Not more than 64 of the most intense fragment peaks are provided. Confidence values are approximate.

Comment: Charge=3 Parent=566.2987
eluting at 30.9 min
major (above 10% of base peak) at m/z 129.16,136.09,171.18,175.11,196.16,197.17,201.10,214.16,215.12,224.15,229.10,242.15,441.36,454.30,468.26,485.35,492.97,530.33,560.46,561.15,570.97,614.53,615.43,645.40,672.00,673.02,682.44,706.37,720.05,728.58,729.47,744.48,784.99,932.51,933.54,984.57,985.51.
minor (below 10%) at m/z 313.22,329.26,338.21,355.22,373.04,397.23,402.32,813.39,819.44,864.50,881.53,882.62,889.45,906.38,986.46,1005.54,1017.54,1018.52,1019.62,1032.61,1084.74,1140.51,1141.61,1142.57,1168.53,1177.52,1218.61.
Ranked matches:
#1 QLLDSGVCHVDKLNR - 0.99
PTMs: none
Elemental formula: C71H121N23O23S
Calculated mass: 1695.8726 Da
Bond coverage: 12 of 14
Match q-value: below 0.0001
Taxon: Mus musculus
Precursor neutral mass: 1695.874 Da
Order not shown by the fragments: G6-V7, L13-N14
Labelled peaks:
* 175.11 = y(1)
* 214.16 = a(2)
* 224.15 = b(2)-H2O
* 242.15 = b(2)
* 329.26 = y(8) 3+
* 338.21 = b(3)-NH3
* 355.22 = b(3)
* 373.04 = y(6) 2+
* 402.32 = y(3)
* 441.36 = y(7) 2+
* 468.26 = b(9)-H2O 2+
* 492.97 = y(8) 2+
* 530.33 = y(4)
* 560.46 = prec-H2O 3+
* 570.97 = y(10) 2+
* 614.53 = y(11) 2+
* 645.40 = y(5)
* 672.00 = y(12) 2+
* 728.58 = y(13) 2+
* 744.48 = y(6)
* 784.99 = y(14) 2+
* 864.50 = y(7)-NH3
* 881.53 = y(7)
* 984.57 = y(8)
* 985.51 = y(8) iso1

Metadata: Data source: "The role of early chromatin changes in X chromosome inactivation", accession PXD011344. Sampled organism(s): Mus musculus. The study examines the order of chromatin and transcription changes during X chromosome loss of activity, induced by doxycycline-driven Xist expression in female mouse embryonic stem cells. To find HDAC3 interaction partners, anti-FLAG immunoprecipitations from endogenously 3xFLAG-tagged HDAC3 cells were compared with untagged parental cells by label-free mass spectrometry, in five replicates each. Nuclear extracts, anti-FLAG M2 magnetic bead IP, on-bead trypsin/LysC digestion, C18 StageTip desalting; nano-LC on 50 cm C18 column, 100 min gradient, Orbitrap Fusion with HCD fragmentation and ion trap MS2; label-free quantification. Sample details: strain: TX1072 female embryonic stem cell line or derived clone; material: embryonic stem cell nuclear extract; extract: anti-FLAG immunoprecipitation, on-bead digest. Protein cleavage by trypsin. Instrument = Orbitrap Fusion; fragmentation = HCD. Low-resolution MS/MS; allow 0.5 m/z on fragment masses.